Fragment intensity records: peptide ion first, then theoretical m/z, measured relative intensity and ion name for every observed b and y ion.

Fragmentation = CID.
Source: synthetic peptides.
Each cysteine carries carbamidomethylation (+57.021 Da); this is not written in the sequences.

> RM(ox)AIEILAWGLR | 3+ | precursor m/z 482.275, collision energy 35
(173.1159 1) y_3 2+;(175.1190 4) y_1;(188.0941 1) b_3 2+;(266.1555 7) y_4 2+;(288.2030 13) y_2;(301.6741 9) y_5 2+;(304.1438 1) b_2;(309.1574 2) b_5 2+;(345.2245 50) y_3;(358.2161 18) y_6 2+
(365.6995 13) b_6 2+;(375.1809 2) b_3;(414.7581 18) y_7 2+;(422.2415 100) b_7 2+;(457.7600 81) b_8 2+;(488.2650 1) b_4;(531.3038 67) y_4;(535.8215 4) y_9 2+;(550.7997 58) b_9 2+;(571.3400 6) y_10 2+
(579.3104 26) b_10 2+;(602.3409 60) y_5;(617.3076 38) b_5;(635.8525 18) b_11 2+;(644.8577 1) y_11 2+;(715.4250 13) y_6;(730.3916 19) b_6;(828.5090 2) y_7;(843.4757 6) b_7;(914.5128 7) b_8
(957.5516 1) y_8

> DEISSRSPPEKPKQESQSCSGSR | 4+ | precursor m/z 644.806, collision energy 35
(245.0768 36) b_2;(262.1510 1) y_2;(283.6212 4) y_5 2+;(319.1725 9) y_3;(327.1372 4) y_6 2+;(344.6667 1) b_6 2+;(358.1609 7) b_3;(388.1827 3) b_7 2+;(391.1665 1) y_7 2+;(406.2045 34) y_4
(409.5386 1) b_11 3+;(418.5228 3) y_11 3+;(434.6825 2) y_8 2+;(436.7090 3) b_8 2+;(445.1929 4) b_4;(450.8737 2) y_12 3+;(485.2354 2) b_9 2+;(493.5721 4) y_13 3+;(499.2038 1) y_9 2+;(527.2740 2) b_14 3+
(532.2249 3) b_5;(563.2331 3) y_10 2+;(566.2351 39) y_5;(570.2882 6) b_15 3+;(599.2989 7) b_16 3+;(601.2881 11) y_16 3+;(613.8042 7) b_11 2+;(627.2806 12) y_11 2+;(630.2988 8) y_17 3+;(653.2672 64) y_6
(662.3306 4) b_12 2+;(675.8069 60) y_12 2+;(682.3325 7) y_18 3+;(688.3260 10) b_6;(711.3431 13) y_19 3+;(724.3393 9) b_19 3+;(726.3781 10) b_13 2+;(740.3538 100) y_20 3+;(753.3500 3) b_20 3+;(772.3571 78) b_21 3+
(775.3581 37) b_7;(781.3257 22) y_7;(790.4073 4) b_14 2+;(801.3678 2) b_22 3+;(804.3757 9) y_14 2+;(821.0627 5) y_22 3+;(852.9021 45) y_15 2+;(854.9286 17) b_15 2+;(868.3577 12) y_8;(872.4108 2) b_8
(898.4447 16) b_16 2+;(901.4285 9) y_16 2+;(944.9445 7) y_17 2+;(962.4739 18) b_17 2+;(969.4636 1) b_9;(997.4003 7) y_9;(1005.9900 7) b_18 2+;(1022.9951 1) y_18 2+;(1066.5111 1) y_19 2+;(1098.5062 11) b_10
(1125.4590 4) y_10;(1129.5214 1) b_20 2+;(1201.5481 1) b_22 2+;(1226.6012 2) b_11;(1253.5538 1) y_11;(1323.6539 1) b_12;(1350.6067 2) y_12;(1801.8497 1) y_16

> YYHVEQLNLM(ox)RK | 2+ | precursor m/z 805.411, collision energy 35
(303.2139 3) y_2;(327.1339 1) b_2;(450.2493 5) y_3;(459.7631 1) y_7 2+;(464.1928 55) b_3;(467.2269 1) b_7 2+;(524.2484 1) b_8 2+;(524.2844 1) y_8 2+;(563.2612 32) b_4;(563.3334 32) y_4
(573.8186 6) y_9 2+;(642.3481 100) y_10 2+;(654.3081 1) b_10 2+;(677.3763 23) y_5;(692.3038 35) b_5;(723.8798 19) y_11 2+;(732.3586 39) b_11 2+;(790.4604 20) y_6;(820.3624 12) b_6;(918.5189 31) y_7
(933.4465 23) b_7;(1047.4894 66) b_8;(1047.5615 66) y_8;(1146.6300 29) y_9;(1160.5735 11) b_9;(1283.6888 3) y_10;(1307.6089 6) b_10;(1446.7522 1) y_11;(1463.7100 1) b_11

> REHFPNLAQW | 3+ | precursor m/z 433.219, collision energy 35
(205.0972 12) y_1;(212.1086 1) b_3 2+;(285.6428 1) b_4 2+;(286.1510 1) b_2;(333.1557 1) y_2;(334.1692 1) b_5 2+;(391.1906 2) b_6 2+;(404.1928 1) y_3;(423.2099 1) b_3;(447.7327 4) b_7 2+
(483.2512 16) b_8 2+;(506.7536 1) y_8 2+;(517.2769 1) y_4;(547.2805 100) b_9 2+;(570.2783 1) b_4;(571.2749 1) y_9 2+;(631.3198 1) y_5;(667.3311 1) b_5;(728.3726 1) y_6;(781.3740 1) b_6
(875.4410 1) y_7;(894.4581 1) b_7;(965.4952 1) b_8;(1093.5537 1) b_9

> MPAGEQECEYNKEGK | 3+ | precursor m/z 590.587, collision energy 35
(167.0921 1) y_3 2+;(204.1343 3) y_2;(229.1005 1) b_2;(231.1396 1) y_4 2+;(288.1610 1) y_5 2+;(300.1376 3) b_3;(333.1768 1) y_3;(357.1591 1) b_4;(369.6927 1) y_6 2+;(434.2140 1) y_7 2+
(461.2718 1) y_4;(486.2017 1) b_5;(514.2293 7) y_8 2+;(575.3148 8) y_5;(614.2603 1) b_6;(642.7799 2) y_10 2+;(707.3012 2) y_11 2+;(735.8119 16) y_12 2+;(738.3781 2) y_6;(743.3029 3) b_7
(771.3304 32) y_13 2+;(783.8136 14) b_13 2+;(812.3243 3) b_14 2+;(819.8569 100) y_14 2+;(867.4207 1) y_7;(903.3335 1) b_8;(1027.4513 1) y_8;(1032.3761 1) b_9;(1195.4395 1) b_10;(1284.5525 1) y_10
(1309.4824 1) b_11;(1437.5773 1) b_12;(1470.6166 1) y_12

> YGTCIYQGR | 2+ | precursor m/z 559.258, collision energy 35
(175.1190 1) y_1;(221.0921 6) b_2;(232.1404 16) y_2;(262.1348 4) y_4 2+;(318.6768 1) y_5 2+;(322.1397 10) b_3;(360.1990 20) y_3;(398.6922 8) y_6 2+;(449.2160 37) y_7 2+;(477.7267 3) y_8 2+
(482.1704 7) b_4;(523.2623 100) y_4;(595.2545 15) b_5;(636.3464 44) y_5;(758.3178 5) b_6;(796.3770 39) y_6;(886.3763 8) b_7;(897.4247 11) y_7;(943.3978 1) b_8;(954.4462 11) y_8

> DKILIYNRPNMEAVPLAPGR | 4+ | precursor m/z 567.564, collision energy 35
(165.1002 1) y_3 2+;(175.1190 3) y_1;(179.1103 1) b_3 2+;(200.6188 1) y_4 2+;(232.1404 1) y_2;(244.1292 1) b_2;(257.1608 1) y_5 2+;(292.1943 1) b_5 2+;(305.6872 40) y_6 2+;(329.1932 7) y_3
(339.5344 1) b_8 3+;(355.2214 1) y_7 2+;(357.2133 1) b_3;(400.2303 12) y_4;(430.7475 1) b_7 2+;(453.5798 1) b_11 3+;(455.2613 1) y_9 2+;(470.2973 1) b_4;(496.5940 4) b_12 3+;(508.7980 2) b_8 2+
(513.3143 8) y_5;(520.7815 20) y_10 2+;(553.2958 20) b_14 3+;(557.3244 2) b_9 2+;(562.2911 1) y_15 3+;(577.8030 1) y_11 2+;(583.3813 1) b_5;(610.3671 40) y_6;(614.3458 1) b_10 2+;(623.3415 4) b_16 3+
(626.3293 2) y_12 2+;(637.6805 1) y_17 3+;(647.0205 8) b_17 3+;(675.3752 4) y_18 3+;(679.3715 3) b_18 3+;(698.3786 1) b_19 3+;(704.3799 1) y_13 2+;(709.4355 1) y_7;(744.3874 8) b_12 2+;(746.4447 1) b_6
(761.4014 1) y_14 2+;(779.9059 60) b_13 2+;(780.4727 60) y_8;(829.4402 100) b_14 2+;(842.9330 1) y_15 2+;(860.4876 1) b_7;(899.4750 1) y_16 2+;(909.5153 1) y_9;(934.5085 3) b_16 2+;(956.0171 1) y_17 2+
(970.0271 1) b_17 2+;(1012.5591 1) y_18 2+;(1016.5887 1) b_8;(1018.5535 1) b_18 2+;(1040.5558 1) y_10;(1076.6066 1) y_19 2+;(1113.6415 1) b_9;(1227.6844 1) b_10;(1657.8730 1) b_14